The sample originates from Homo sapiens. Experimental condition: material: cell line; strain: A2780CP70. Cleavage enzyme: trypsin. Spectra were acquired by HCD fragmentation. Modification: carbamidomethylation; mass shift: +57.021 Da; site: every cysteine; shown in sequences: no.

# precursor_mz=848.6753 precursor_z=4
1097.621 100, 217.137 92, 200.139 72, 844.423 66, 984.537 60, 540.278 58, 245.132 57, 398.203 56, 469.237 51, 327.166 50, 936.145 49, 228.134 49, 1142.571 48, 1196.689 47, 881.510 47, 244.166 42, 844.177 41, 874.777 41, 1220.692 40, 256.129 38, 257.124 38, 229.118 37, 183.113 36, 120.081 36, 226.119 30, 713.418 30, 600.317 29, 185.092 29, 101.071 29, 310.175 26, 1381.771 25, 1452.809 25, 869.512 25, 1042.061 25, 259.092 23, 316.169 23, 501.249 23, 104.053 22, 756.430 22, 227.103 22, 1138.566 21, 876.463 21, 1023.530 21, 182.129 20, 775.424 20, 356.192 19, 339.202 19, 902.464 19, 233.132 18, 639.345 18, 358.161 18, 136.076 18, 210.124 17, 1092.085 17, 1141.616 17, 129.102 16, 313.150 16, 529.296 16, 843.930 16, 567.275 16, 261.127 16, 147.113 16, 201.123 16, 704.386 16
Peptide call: QVVEEPSPQLPADRFSPEFVDFTAQCLRK picked at isotope +1 (prob. 0.90)
Mods: only the fixed ones
Formula: C151H232N40O47S
Theoretical neutral mass: 3389.6714 Da
Matched intensity: 32%
Bond coverage: 9 of 28
Source protein: Dual specificity mitogen-activated protein kinase kinase 3 (MAP2K3, P46734)
Residues: 280-308
Protein's organism: Homo sapiens
Measured neutral mass: 3390.672 Da (M+1 peak)
Ion assignments:
147.113,y(1) +K
704.386,y(5)
775.424,y(6) +A
876.463,y(7) +T
1138.566,y(9) +DF
1142.571,y(19)++
874.777,y(22)+++ +PQL
936.145,y(24)+++ +PS
228.134,b(2) +QV
129.102,y(1)-H2O
210.124,b(2)-H2O
310.175,b(3)-NH3
567.275,b(5)-H2O
101.071,a(1)
200.139,a(2)
843.930,precursor-H2O++++
844.177,precursor-NH3++++
313.150,internal-SPQ
339.202,internal-PQL
358.161,internal-VEE
120.081,imm. F
844.423,precursor-NH3++++ isotope